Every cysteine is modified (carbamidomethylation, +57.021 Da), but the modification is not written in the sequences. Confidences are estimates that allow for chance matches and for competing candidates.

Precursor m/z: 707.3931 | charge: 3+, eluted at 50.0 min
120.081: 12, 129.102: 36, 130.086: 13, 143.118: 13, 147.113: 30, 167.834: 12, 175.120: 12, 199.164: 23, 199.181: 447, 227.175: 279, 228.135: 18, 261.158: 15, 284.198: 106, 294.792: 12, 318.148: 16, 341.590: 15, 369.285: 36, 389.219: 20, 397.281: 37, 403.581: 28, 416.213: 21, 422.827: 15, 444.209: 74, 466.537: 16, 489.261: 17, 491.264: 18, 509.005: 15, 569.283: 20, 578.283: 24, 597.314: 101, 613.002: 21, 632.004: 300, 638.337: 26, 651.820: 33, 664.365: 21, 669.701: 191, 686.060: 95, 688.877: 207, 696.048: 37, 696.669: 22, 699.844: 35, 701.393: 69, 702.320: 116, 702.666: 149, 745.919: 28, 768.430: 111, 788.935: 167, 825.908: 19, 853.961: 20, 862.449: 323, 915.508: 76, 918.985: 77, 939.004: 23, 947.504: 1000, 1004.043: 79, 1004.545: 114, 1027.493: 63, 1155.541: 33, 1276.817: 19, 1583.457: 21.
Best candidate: LLGLM[+15.9949]SLPTKEQFEELKK (prob. 90%)
Modified residues: oxidation on M5
Elemental formula: C96H162N22O29S
Monoisotopic mass: 2119.1599 Da
Precursor error: -1.1 ppm
Source protein: Rabenosyn-5 (RBSN, Q9H1K0)
Precursor neutral mass: 2119.157 Da
Residues whose order the peaks leave open: S6-L7, P8-Q12, F13-K17
Interpreted peaks:
120.081  Imm-F
129.102  y1-H2O
130.086  y1-NH3
147.113  y1
199.181  a2
227.175  b2
284.198  b3
318.148  int GLM[+15.9949]
369.285  a4
397.281  b4
632.004  y16 3+
664.365  b12 2+
669.701  y17 3+
686.060  parent-CH4SO 3+
688.877  y11 2+
701.393  parent-H2O 3+
788.935  y13 2+
862.449  y14 2+
915.508  y16-CH4SO 2+
918.985  y15 2+
947.504  y16 2+
1004.043  y17 2+
1004.545  y17 2+ M+1

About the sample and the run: Organism(s): Homo sapiens. Protein digestion was performed with trypsin. The data were collected using HCD fragmentation.